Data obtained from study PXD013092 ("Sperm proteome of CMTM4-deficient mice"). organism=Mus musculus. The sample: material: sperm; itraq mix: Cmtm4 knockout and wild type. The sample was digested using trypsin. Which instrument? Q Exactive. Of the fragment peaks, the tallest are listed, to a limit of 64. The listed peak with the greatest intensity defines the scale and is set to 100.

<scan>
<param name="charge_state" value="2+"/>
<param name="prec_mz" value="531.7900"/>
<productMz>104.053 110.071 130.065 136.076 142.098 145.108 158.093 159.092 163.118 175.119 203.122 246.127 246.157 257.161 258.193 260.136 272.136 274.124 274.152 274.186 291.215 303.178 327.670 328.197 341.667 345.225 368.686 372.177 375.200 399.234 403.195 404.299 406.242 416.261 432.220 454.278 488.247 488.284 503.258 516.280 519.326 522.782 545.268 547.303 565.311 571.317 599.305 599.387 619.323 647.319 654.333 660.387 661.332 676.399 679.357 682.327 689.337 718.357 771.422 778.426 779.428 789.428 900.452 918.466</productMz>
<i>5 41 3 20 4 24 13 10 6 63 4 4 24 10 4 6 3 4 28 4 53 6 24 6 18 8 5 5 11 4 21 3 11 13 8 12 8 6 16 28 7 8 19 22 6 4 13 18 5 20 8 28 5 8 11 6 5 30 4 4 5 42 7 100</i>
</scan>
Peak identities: y1 +R 175.119, y2 +V 274.186, y3 +A 345.225, y4 +A 416.261, y5 +M 547.303, y6 +L 660.387, y7 +E 789.428, b1 +[iTRAQ4plex]-E 274.152, b2 +E 403.195, b3 +L 516.280, b4 +M 647.319, b5 +A 718.357, y1-NH3 158.093, y2-NH3 257.161, y3-NH3 328.197, y4-NH3 399.234, y7-H2O 771.422, a1 246.157, a2 375.200, a3 488.284, a4 619.323, parent-H2O++ 522.782, int(MAA) 274.124, imm M 104.053, intact tag 145.108
Putative peptide: [iTRAQ4plex]-EELMAAVR (99%)
Modified residues: an iTRAQ 4-plex tag on the N-terminus | Formula: C42[13C]3H79N12[15N]O14S | Monoisotopic mass: 1061.5661 Da | Mass error: -0.6 ppm | Matched intensity: 46% | Bonds covered: 7 of 7 | Source protein: 26S proteasome non-ATPase regulatory subunit 6 (Psmd6, Q99JI4) | Precursor neutral mass: 1061.565 Da